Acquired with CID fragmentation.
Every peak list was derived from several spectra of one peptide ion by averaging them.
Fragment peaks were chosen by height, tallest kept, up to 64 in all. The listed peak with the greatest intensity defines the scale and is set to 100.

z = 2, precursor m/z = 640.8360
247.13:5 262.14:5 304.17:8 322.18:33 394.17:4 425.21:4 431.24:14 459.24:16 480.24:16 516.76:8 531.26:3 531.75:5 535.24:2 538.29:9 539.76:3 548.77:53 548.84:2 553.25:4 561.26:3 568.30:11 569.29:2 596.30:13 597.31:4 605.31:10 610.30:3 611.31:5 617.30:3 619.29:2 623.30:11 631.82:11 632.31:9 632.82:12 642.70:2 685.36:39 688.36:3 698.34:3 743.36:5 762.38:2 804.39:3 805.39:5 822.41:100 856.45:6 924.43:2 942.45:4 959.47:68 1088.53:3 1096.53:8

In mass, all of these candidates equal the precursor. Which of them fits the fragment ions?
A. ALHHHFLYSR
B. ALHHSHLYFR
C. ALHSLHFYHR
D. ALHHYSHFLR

Candidate A, ALHHHFLYSR. Matched b and y ions by option: 15 for A, 8 for B, 6 for C and 8 for D.

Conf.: 0.99
Fragment ions:
  822.41 y6
  959.47 y7
  548.77 y8++
  685.36 y5
  322.18 b3
  459.24 b4
  480.24 y7++
  431.24 a4
  596.30 b5
  632.82 precursor-NH3++ isotope
  568.30 a5
  631.82 precursor-H2O++
  605.31 y9++
  538.29 y4
  632.31 precursor-NH3++
  304.17 b3-H2O
  1096.53 y8
  856.45 b7
  743.36 b6
  262.14 y2
  805.39 y6-NH3
  597.31 b5 isotope
  942.45 y7-NH3
  425.21 y3
  539.76 y8-H2O++
  1088.53 b9-H2O
  569.29 a5 isotope